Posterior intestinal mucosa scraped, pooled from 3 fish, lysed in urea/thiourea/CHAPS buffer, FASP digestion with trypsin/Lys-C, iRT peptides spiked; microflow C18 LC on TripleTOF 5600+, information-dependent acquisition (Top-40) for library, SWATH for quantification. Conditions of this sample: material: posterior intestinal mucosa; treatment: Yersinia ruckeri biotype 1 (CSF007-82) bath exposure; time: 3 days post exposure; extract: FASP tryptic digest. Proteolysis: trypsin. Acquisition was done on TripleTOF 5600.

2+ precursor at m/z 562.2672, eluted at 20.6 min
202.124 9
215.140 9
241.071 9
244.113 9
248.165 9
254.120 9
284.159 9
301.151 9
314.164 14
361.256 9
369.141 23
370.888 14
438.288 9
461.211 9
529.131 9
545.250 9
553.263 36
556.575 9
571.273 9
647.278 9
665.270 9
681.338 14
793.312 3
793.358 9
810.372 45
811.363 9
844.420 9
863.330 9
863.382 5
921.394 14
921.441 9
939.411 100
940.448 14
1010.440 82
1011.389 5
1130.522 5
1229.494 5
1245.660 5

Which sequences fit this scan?
IAEEQYNEK (very high, 99%)

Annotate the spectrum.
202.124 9 none
215.140 9 none
241.071 9 none
244.113 9 none
248.165 9 none
254.120 9 none
284.159 9 none
301.151 9 none
314.164 14 none
361.256 9 none
369.141 23 none
370.888 14 none
438.288 9 none
461.211 9 none
529.131 9 none
545.250 9 none
553.263 36 y4
556.575 9 none
571.273 9 b5
647.278 9 none
665.270 9 none
681.338 14 none
793.312 3 none
793.358 9 none
810.372 45 y6
811.363 9 none
844.420 9 none
863.330 9 none
863.382 5 none
921.394 14 y7-H2O
921.441 9 none
939.411 100 y7
940.448 14 none
1010.440 82 y8
1011.389 5 none
1130.522 5 none
1229.494 5 none
1245.660 5 none

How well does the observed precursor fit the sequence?
m/z calculated: 562.2669. Resulting error: +0.5 ppm.